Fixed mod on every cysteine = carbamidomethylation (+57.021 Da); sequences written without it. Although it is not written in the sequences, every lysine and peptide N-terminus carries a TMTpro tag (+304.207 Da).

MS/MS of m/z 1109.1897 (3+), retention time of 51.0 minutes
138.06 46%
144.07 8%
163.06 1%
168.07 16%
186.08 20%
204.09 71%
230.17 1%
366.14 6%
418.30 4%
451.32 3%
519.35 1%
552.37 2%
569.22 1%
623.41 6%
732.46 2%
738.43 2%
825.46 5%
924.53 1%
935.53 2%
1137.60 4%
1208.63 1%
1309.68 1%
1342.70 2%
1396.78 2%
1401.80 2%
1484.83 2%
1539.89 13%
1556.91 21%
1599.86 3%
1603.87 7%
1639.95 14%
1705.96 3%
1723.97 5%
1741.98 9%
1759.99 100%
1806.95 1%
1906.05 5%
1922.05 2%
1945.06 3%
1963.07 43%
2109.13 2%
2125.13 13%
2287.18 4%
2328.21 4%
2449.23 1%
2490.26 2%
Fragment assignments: 138.06 = oxonium HexNAc fragment, 144.07 = oxonium HexNAc fragment, 168.07 = oxonium HexNAc-2H2O, 186.08 = oxonium HexNAc-H2O, 204.09 = oxonium HexNAc, 366.14 = oxonium HexHexNAc, 418.30 = b1+, 451.32 = y1+, 519.35 = b2+, 552.37 = y2+, 623.41 = y3+, 732.46 = b4+, 738.43 = y4+, 825.46 = y5+, 924.53 = y6+, 1556.91 = Y0+, 1759.99 = Y1+, 1906.05 = Y1+Fuc+, 1963.07 = Y2+, 2109.13 = Y2+Fuc+, 2125.13 = Y3+, 2287.18 = Y4+, 2449.23 = Y5+
Interpretation: ITN(HexNAc4Hex5Fuc1)VSDATK
Confidence: high
PTMs: an N-glycan of composition HexNAc4Hex5Fuc1 on N3 | Formula: C123[13C]14H231N17[15N]4O71 | Error: +0.3 ppm | Intensity explained: 82% | Bonds covered: 8 of 8 | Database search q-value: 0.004 | Precursor neutral mass: 3324.547 Da | Order not fixed by the main ion series: none

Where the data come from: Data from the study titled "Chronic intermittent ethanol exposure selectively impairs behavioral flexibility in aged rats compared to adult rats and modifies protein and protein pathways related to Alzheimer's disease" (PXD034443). Organism(s): Rattus norvegicus. Experimental condition: material: hippocampus; time: young adult (8 weeks old at start); tmt mix: ethanol gavage and water gavage rats; fraction: 1. Digestion of the proteins employed trypsin. Note that the instrument was Q Exactive HF.